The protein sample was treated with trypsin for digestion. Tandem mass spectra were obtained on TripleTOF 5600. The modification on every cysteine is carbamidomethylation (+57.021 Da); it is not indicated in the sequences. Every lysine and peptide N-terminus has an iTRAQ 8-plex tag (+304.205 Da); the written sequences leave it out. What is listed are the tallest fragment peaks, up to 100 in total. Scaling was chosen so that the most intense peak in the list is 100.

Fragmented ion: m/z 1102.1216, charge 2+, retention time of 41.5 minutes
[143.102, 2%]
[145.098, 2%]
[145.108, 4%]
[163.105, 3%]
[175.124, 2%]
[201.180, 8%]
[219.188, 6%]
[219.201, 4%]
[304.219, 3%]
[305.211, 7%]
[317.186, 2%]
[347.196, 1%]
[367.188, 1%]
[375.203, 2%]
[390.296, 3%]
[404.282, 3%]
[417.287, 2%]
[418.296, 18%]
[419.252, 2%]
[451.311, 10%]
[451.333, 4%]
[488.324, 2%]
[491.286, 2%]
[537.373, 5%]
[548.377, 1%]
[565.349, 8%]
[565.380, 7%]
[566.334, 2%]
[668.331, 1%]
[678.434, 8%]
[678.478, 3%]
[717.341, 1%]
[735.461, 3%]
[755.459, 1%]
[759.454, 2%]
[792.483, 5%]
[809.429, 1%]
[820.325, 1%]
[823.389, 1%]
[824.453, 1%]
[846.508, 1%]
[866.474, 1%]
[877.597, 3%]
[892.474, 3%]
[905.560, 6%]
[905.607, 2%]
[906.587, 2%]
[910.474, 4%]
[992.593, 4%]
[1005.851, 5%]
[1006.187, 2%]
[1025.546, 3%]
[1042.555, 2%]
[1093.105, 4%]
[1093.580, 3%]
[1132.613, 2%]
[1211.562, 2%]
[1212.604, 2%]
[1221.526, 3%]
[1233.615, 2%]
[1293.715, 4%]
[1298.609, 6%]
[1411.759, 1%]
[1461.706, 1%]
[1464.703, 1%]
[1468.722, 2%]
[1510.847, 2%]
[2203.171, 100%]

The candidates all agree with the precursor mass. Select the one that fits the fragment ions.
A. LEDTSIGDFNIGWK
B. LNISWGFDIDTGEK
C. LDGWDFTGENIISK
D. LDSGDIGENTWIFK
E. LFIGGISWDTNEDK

E. Matched fragment ions of the b and y series: 2 for A, 2 for B, 2 for C, 2 for D and 13 for E.

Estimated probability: 0.99
Fragment annotation: cleaved tag = 305.21; a1 = 390.30; b1 = 418.30; y1 = 451.31; a2 = 537.37; b2 = 565.35; y2 = 566.33; b3 = 678.43; b4 = 735.46; b5 = 792.48; y4 = 809.43; y5-H2O = 892.47; b6 = 905.56; y5 = 910.47; b7 = 992.59; p-H2O^2 = 1093.11; p-NH3^2 = 1093.58; y7 = 1211.56; b9 = 1293.72; y8 = 1298.61; y10 = 1468.72; p = 2203.17